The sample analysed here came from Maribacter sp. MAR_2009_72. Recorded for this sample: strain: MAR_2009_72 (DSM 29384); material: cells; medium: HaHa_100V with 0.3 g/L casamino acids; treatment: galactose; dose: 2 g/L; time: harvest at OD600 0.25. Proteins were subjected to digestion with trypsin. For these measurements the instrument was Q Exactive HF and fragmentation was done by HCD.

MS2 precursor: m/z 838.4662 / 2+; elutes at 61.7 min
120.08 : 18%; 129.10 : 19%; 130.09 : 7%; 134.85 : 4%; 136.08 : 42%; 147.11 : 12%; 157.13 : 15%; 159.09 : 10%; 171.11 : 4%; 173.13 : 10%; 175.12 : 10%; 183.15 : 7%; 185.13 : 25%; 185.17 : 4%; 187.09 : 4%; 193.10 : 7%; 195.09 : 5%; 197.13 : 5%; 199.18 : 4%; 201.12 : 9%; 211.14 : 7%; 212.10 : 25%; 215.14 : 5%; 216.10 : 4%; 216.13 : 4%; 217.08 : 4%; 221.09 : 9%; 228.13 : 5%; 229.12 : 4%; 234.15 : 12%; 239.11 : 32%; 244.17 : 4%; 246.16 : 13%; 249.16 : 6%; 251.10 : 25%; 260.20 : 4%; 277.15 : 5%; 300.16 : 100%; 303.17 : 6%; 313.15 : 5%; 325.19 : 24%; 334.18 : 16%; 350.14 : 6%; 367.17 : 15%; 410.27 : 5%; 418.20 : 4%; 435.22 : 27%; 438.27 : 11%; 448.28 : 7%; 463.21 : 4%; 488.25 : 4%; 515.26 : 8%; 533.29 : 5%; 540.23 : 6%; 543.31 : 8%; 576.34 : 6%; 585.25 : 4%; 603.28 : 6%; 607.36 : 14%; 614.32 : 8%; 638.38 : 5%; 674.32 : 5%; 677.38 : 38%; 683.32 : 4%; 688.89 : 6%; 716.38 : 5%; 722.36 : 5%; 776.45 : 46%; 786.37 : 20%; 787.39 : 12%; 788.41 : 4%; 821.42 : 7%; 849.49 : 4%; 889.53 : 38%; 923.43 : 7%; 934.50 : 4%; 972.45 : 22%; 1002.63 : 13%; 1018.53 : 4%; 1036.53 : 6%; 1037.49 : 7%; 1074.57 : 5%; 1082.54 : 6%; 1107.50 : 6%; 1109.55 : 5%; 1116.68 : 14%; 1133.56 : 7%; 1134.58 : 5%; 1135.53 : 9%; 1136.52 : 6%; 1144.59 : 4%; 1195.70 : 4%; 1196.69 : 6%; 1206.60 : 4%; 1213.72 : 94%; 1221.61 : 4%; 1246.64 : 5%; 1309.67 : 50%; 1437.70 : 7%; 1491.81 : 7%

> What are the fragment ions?
129.10 y1-H2O+; 130.09 y1-NH3+; 136.08 imm. Y; 147.11 y1+; 157.13 a2+; 173.13 internal VT-CO; 185.13 b2+; 197.13 internal TL-H2O; 201.12 internal VT; 212.10 internal PN; 215.14 internal TL; 216.13 y2-H2O+; 228.13 internal NL; 234.15 y2+; 300.16 b3+; 325.19 internal PNL; 435.22 a4+; 438.27 internal PNLI; 448.28 y4+; 463.21 b4+; 576.34 y5+; 607.36 y11++; 638.38 internal PNLIVT; 674.32 b6+; 677.38 y6+; 688.89 y12++; 776.45 y7+; 889.53 y8+; 1195.70 y11-H2O+; 1196.69 y11-NH3+; 1213.72 y11+; 1491.81 y13+

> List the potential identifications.
LADYPNLIVTQTLSK
Conf.: confident, 99%

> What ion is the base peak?
The m/z 300.16 peak is b3+, meaning the first 3 residues (LAD), charge 1+.